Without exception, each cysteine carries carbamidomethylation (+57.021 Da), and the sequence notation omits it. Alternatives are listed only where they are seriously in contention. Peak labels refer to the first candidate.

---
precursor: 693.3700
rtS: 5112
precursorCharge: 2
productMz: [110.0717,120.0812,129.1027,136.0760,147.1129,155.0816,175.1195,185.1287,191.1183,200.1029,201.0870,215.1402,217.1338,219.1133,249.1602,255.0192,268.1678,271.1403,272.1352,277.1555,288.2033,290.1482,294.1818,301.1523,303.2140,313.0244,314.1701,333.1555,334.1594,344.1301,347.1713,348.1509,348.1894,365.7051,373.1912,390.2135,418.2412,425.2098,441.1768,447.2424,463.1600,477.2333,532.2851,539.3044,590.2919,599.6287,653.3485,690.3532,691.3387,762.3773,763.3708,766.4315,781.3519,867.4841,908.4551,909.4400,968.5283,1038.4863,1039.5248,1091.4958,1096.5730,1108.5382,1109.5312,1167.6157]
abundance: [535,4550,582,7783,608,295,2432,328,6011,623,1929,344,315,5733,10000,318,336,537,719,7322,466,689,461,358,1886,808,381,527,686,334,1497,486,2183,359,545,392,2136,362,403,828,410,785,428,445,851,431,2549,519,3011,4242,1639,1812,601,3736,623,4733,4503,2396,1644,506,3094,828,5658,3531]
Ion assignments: 175.1195 y1 +R, 288.2033 y2 +I, 539.3044 y4 +NH, 653.3485 y5 +N, 766.4315 y6 +L, 867.4841 y7 +T, 968.5283 y8 +T, 1167.6157 y11 +AGA, 219.1133 b2 +AF, 290.1482 b3 +A, 347.1713 b4 +G, 191.1183 a2, 200.1029 internal-AGA, 301.1523 internal-AGAT, 110.0717 immonium H, 120.0812 immonium F
Top candidate: AFAGATTLNNHIR 0.99
Calculated monoisotopic mass: 1384.7211 Da; Matched intensity: 34%; From protein: Putative histone-lysine N-methyltransferase PRDM6 (PRDM6, Q9NQX0); Organism: Homo sapiens; Observed mass: 1384.725 Da; Order taken from the database: A1-F2, N10-H11

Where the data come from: Species sampled: Homo sapiens. Conditions of this sample: strain: HEK293T; material: cells; method: Q Exactive, data-dependent MS/MS. Proteolytic enzyme: trypsin. Fragmentation technique: HCD.